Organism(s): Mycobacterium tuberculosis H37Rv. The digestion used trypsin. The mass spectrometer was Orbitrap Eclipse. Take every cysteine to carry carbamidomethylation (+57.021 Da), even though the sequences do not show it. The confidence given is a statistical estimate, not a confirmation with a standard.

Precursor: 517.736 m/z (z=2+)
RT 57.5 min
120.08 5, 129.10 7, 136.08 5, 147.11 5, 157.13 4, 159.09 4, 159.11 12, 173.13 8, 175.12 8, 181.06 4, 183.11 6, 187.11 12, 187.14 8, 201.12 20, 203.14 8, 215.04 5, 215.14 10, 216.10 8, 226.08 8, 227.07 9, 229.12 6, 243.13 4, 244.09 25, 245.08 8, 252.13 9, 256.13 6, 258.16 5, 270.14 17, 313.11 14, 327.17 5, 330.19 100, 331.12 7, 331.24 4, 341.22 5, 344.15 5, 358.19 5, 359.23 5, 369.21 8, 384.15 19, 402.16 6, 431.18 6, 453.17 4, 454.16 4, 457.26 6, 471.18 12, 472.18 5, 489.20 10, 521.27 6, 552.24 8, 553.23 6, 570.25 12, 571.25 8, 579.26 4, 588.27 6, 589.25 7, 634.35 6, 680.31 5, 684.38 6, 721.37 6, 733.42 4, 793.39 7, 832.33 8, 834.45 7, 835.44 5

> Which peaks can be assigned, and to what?
244.09 = b2, 384.15 = b4-18, 313.11 = b3-18, 570.25 = b6-18, 471.18 = b5-18, 489.20 = b5, 227.07 = b2-17, 203.14 = y2, 216.10 = a2, 832.33 = b8, 226.08 = b2-18, 331.12 = b3, 588.27 = b6, 402.16 = b4, 431.18 = int(SVED), 344.15 = int(VED)

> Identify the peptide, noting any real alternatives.
NESASVEDLA - 0.99

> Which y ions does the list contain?
y2.

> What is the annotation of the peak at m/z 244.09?
m/z 244.09, ion b2, the first 2 residues (NE), charge 1+.

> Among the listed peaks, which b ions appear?
b2, b3, b4, b5, b6 and b8.